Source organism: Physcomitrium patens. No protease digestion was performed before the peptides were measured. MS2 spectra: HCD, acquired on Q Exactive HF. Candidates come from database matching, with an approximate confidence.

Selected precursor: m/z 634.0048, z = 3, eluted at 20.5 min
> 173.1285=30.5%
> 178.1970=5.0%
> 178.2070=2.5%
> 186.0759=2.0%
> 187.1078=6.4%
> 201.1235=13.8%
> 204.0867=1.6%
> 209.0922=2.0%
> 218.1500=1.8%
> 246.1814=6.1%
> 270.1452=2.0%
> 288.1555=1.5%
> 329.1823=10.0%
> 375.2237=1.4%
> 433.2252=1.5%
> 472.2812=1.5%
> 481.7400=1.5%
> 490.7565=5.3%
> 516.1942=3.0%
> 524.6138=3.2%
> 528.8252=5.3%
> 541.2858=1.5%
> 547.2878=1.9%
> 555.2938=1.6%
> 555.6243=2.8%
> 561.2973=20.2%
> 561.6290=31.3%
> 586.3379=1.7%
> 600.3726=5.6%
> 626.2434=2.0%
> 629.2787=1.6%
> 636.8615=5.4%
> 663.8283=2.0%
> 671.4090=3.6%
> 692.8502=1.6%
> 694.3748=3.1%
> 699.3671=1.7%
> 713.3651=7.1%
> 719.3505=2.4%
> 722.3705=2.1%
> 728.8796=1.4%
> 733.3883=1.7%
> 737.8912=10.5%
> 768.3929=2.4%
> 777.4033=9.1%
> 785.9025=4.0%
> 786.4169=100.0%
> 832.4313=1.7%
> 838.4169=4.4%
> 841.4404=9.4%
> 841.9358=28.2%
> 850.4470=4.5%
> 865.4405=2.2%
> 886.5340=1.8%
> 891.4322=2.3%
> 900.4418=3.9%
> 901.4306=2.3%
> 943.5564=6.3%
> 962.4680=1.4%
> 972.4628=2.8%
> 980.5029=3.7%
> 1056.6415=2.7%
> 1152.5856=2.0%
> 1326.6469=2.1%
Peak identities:
173.1285 a2
201.1235 b2
246.1814 y2
329.1823 b3
375.2237 y3
472.2812 y9²⁺
516.1942 internal-PSDTD
524.6138 y15³⁺
528.8252 y10²⁺
586.3379 y11²⁺
600.3726 y5
629.2787 internal-PSDTDL
636.8615 y12²⁺
671.4090 y6
694.3748 y13²⁺
728.8796 y14-H2O²⁺
737.8912 y14²⁺
786.4169 y15²⁺
841.4404 y16-H2O²⁺
841.9358 y16-NH3²⁺
850.4470 y16²⁺
886.5340 y8
943.5564 y9
1056.6415 y10
Best hit: SIQPSDTDLGSKAPKEVK (0.99)
Modified residues: none | Elemental formula: C81H138N22O30 | Calculated monoisotopic mass: 1898.9949 Da | Precursor error: -1.2 ppm | Explained intensity: 62% | Bond coverage: 13 of 17 | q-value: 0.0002 | Order taken from the database: S1-I2, S11-K12, P14-K15, V17-K18
Probably co-isolated: VTREGYANAPGQRAVNDPKYGTPA (4+), giving y2 187.1078, y3 288.1555, y7 733.3883, b8 891.4322, b9 962.4680